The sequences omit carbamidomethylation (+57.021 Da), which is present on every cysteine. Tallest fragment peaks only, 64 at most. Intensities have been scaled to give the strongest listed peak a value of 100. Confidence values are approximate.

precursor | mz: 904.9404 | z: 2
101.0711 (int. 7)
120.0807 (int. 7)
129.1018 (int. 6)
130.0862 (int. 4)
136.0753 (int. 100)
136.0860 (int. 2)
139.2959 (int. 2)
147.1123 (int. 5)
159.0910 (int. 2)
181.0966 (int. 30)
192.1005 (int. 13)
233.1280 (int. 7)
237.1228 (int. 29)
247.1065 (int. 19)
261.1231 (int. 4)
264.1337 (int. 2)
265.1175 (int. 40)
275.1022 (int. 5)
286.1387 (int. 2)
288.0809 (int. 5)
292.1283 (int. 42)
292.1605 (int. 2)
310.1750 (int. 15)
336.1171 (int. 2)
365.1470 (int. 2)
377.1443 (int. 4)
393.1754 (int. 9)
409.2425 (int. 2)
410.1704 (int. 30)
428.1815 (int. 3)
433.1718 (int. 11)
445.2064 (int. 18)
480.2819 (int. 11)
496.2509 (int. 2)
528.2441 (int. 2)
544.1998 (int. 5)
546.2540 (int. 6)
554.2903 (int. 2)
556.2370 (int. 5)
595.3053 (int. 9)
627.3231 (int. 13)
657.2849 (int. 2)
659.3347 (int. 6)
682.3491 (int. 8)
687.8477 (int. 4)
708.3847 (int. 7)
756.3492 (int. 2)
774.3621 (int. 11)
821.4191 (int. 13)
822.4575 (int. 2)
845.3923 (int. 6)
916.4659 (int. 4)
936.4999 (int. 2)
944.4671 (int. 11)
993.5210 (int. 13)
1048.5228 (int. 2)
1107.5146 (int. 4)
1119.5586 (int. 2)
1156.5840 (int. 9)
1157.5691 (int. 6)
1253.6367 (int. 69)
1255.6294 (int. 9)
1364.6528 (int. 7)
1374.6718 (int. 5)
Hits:
#1 YTYQPYGDLLDAVYK | 99%
Elemental formula: C86H121N17O26 | Calculated mass: 1807.8669 Da | Precursor error: -0.3 ppm | Matched intensity: 72% | From protein: Putative bifunctional amine oxidase DDB_G0291301 (DDB_G0291301, Q54EW2) | Residues whose order the peaks leave open: Y1-T2, D8-L9
Annotated peaks: 101.0711 immonium Q, 129.1018 y1-H2O, 130.0862 y1-NH3, 136.0753 immonium Y, 147.1123 y1, 233.1280 int. PY-CO, 237.1228 a2, 247.1065 b2-H2O, 261.1231 int. PY, 264.1337 int. YQ-CO, 265.1175 b2, 286.1387 int. GDL, 292.1283 int. YQ, 310.1750 y2, 336.1171 int. YGD, 393.1754 int. TYQ, 409.2425 y3, 410.1704 b3-H2O, 428.1815 b3, 433.1718 int. PYGD, 480.2819 y4, 528.2441 a4, 546.2540 int. PYGDL, 556.2370 b4, 595.3053 y5, 627.3231 y11^2, 659.3347 int. PYGDLL, 682.3491 y12-H2O^2, 708.3847 y6, 936.4999 y8, 993.5210 y9, 1156.5840 y10, 1253.6367 y11

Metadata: Species in the dataset: Dictyostelium discoideum and Salmonella enterica subsp. enterica serovar Typhimurium str. 14028S. Recorded for this sample: fraction: gel slice 3. The enzyme used for digestion was trypsin. Acquisition details: instrument Q Exactive, fragmentation HCD.